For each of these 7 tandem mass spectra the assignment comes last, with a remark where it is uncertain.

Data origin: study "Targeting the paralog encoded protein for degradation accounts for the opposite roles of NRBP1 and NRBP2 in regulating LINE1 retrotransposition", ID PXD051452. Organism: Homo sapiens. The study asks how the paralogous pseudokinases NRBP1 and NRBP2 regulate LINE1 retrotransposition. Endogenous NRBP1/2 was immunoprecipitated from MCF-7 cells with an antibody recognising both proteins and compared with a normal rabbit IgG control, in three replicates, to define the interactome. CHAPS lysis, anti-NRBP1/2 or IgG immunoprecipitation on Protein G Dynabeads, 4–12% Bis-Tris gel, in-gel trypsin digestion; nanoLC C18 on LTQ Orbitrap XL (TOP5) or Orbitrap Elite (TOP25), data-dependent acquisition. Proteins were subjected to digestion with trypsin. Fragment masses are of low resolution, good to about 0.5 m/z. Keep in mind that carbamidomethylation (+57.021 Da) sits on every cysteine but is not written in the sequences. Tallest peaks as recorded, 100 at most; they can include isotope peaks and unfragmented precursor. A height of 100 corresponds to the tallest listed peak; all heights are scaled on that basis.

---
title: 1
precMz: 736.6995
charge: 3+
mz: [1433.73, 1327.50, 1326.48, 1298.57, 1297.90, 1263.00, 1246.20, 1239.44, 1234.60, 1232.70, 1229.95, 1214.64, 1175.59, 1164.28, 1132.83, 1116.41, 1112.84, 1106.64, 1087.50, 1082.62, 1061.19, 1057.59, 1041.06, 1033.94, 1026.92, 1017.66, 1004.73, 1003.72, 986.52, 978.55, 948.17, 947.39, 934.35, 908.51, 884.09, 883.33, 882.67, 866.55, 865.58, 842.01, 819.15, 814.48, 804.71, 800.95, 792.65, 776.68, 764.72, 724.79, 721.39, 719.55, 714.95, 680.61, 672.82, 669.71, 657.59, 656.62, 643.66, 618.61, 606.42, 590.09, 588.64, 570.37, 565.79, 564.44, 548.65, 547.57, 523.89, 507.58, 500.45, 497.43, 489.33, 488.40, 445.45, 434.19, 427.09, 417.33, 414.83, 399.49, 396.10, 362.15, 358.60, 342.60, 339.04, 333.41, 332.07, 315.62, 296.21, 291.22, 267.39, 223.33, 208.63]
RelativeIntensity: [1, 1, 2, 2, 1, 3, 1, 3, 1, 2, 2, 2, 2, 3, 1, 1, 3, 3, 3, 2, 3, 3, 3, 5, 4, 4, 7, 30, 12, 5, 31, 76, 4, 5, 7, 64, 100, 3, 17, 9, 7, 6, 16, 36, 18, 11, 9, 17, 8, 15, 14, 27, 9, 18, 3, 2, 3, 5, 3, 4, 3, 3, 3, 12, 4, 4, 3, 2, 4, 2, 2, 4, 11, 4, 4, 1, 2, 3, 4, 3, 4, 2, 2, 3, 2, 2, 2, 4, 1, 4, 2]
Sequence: SDLEYQLENIQVLYSHEK - 0.95
Assignments:
445.45 → b(4)
500.45 → y(4)
669.71 → y(16)^3
680.61 → y(11)^2
719.55 → b(6)-NH3
764.72 → b(13)-H2O^2
776.68 → y(6)
800.95 → y(13)^2
882.67 → y(14)^2
947.39 → y(15)^2
978.55 → b(8)
1003.72 → y(8)
1004.73 → y(8) iso1
1061.19 → y(17)^2

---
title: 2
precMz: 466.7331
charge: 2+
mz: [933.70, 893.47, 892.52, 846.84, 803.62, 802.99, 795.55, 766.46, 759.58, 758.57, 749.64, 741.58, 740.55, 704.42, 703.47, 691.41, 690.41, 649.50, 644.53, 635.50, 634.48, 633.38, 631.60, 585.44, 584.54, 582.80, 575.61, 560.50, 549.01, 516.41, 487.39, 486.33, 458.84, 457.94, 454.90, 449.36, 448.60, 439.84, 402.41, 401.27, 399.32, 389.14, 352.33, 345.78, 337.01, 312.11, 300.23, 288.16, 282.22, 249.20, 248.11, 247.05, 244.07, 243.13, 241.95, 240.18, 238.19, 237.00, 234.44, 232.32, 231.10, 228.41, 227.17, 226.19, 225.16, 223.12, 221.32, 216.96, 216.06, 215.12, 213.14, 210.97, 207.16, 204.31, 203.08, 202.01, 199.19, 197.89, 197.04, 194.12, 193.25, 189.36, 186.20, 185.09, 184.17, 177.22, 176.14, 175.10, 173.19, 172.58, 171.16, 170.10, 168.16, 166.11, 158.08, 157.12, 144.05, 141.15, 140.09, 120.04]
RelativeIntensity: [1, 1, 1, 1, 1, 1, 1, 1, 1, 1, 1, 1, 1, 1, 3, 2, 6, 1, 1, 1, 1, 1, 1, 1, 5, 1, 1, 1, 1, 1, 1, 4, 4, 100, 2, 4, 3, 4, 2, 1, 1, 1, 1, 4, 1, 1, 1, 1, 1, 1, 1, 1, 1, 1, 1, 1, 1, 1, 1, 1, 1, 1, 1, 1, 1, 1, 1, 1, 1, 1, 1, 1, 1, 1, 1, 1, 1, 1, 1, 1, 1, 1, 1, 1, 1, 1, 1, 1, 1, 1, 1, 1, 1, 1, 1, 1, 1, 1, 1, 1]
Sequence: ELGFSSHR - 0.90
Assignments:
345.78 → y(6)^2
402.41 → y(7)^2
457.94 → precursor-H2O^2
486.33 → y(4)
487.39 → y(4) iso1
690.41 → y(6)
691.41 → y(6) iso1

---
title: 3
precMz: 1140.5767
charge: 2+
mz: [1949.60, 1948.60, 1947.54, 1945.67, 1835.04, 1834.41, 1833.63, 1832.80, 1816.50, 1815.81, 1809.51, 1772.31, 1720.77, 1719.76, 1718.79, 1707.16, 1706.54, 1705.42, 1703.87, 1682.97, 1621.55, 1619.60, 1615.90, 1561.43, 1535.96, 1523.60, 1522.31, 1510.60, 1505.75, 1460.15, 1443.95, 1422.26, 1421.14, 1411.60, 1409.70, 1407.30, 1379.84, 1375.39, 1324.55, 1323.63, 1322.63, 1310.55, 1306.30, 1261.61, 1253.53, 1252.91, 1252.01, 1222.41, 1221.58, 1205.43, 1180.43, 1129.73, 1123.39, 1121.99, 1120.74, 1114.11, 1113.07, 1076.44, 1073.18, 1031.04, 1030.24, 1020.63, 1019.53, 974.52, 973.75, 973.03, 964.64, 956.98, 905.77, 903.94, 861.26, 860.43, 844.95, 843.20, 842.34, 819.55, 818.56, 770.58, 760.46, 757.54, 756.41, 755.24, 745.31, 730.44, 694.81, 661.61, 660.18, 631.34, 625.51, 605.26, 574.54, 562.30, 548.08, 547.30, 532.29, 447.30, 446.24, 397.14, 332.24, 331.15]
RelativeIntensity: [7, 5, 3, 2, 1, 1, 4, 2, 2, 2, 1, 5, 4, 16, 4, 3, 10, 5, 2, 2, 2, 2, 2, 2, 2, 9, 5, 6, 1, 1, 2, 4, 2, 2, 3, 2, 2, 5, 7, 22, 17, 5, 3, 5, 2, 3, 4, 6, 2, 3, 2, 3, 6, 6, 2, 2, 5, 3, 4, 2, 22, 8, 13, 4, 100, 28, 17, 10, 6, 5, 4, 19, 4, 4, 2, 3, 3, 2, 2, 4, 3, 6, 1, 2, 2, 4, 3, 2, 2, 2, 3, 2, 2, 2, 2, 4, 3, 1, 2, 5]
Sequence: not identified

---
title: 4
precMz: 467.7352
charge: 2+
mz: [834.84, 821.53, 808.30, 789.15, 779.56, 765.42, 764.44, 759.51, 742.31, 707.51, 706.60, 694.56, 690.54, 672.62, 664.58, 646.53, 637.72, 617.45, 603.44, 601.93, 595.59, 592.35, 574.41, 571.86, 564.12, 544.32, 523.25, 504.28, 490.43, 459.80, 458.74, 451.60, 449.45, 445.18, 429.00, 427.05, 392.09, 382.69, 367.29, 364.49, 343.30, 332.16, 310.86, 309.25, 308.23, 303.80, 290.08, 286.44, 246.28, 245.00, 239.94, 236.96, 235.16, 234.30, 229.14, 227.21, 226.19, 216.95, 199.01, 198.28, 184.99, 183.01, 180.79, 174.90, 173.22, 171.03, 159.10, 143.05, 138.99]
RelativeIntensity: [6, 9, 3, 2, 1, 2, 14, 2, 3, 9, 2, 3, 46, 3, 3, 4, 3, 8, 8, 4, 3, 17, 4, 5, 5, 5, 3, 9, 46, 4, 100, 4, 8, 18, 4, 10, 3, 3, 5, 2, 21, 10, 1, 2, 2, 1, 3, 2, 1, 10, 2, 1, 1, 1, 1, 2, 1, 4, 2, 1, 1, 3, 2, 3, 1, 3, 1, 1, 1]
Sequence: DESLFPAR - 0.90
Assignments:
245.00 → b(2)
246.28 → y(2)
332.16 → b(3)
343.30 → y(3)
445.18 → b(4)
458.74 → precursor-H2O^2
490.43 → y(4)
574.41 → b(5)-H2O
592.35 → b(5)
603.44 → y(5)
690.54 → y(6)

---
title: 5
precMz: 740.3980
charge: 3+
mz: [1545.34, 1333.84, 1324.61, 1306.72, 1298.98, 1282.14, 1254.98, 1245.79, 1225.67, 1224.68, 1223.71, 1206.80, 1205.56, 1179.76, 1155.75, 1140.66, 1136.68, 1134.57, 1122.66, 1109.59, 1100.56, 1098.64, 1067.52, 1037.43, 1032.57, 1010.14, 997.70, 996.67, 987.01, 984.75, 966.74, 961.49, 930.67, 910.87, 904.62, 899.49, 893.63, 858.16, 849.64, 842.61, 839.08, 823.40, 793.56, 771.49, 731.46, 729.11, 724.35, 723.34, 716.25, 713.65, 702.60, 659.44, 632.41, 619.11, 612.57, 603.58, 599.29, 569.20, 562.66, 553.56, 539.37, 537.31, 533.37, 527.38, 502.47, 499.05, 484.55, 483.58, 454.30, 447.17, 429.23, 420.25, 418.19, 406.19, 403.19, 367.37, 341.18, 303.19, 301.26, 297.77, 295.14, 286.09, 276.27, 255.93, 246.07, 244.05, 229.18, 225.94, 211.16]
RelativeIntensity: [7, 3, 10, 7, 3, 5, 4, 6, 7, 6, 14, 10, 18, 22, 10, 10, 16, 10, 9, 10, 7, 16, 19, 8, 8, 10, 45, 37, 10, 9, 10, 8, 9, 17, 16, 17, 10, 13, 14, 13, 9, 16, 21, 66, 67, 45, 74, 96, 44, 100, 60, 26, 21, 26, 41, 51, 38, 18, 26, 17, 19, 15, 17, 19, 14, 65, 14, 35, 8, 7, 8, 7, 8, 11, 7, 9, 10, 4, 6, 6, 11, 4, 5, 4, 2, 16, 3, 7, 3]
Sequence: DKRPLSGPDVGTPQPAGLASGAK - 0.95
Assignments:
244.05 → b(2)
499.05 → y(11)^2
533.37 → b(10)^2
603.58 → y(7)
612.57 → b(12)^2
716.25 → b(14)-H2O^2
771.49 → y(9)
899.49 → y(10)
910.87 → y(20)^2
966.74 → b(9)
996.67 → y(11)
1037.43 → b(22)^2
1122.66 → b(11)
1223.71 → b(12)
1224.68 → b(12) iso1

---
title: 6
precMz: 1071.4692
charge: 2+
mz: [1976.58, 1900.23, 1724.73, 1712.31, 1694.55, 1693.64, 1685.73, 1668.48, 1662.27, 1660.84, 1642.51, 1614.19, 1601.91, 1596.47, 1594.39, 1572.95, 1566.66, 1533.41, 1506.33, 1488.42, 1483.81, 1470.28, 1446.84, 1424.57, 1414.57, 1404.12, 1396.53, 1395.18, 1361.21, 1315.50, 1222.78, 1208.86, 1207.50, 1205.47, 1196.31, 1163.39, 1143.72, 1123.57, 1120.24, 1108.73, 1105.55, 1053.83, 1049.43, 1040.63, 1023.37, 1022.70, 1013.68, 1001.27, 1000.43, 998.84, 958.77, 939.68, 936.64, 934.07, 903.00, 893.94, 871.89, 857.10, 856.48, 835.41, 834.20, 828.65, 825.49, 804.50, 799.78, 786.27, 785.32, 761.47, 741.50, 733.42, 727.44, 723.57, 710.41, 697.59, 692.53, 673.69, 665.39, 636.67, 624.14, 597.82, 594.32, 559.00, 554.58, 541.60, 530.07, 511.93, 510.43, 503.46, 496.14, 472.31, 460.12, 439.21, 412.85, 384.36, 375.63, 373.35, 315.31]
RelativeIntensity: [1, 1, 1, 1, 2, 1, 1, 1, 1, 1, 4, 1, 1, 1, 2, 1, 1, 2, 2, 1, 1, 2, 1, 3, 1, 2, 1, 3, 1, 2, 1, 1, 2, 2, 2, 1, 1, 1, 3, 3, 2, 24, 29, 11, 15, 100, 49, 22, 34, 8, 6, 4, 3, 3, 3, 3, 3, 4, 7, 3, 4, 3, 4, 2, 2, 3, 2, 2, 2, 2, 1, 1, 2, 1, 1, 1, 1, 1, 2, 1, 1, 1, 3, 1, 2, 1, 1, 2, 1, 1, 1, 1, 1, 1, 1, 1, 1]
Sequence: no peptide assigned

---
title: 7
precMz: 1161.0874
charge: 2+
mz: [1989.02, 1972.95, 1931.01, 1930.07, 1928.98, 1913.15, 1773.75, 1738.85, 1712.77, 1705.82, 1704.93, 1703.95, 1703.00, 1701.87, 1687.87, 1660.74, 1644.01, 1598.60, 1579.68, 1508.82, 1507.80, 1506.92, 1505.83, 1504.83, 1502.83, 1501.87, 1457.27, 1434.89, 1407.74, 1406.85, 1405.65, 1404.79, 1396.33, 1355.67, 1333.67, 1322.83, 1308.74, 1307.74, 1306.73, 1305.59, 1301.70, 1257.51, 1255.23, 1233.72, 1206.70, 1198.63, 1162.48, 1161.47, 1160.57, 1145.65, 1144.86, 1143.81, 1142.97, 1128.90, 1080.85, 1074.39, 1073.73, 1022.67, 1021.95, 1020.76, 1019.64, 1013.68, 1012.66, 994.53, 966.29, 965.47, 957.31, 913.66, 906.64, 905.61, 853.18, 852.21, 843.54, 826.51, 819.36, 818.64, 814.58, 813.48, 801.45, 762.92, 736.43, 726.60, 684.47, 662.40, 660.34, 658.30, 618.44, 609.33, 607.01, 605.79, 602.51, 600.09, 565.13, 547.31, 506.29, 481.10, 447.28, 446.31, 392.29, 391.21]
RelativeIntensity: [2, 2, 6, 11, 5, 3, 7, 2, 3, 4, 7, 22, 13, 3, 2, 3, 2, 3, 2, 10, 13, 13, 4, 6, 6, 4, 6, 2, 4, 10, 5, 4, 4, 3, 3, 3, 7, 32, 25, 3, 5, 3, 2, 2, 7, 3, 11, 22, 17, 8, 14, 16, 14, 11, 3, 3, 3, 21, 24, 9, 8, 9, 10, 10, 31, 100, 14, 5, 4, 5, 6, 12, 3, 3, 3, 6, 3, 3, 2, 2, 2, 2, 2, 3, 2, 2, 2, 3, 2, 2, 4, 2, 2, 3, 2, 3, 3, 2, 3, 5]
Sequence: no confident match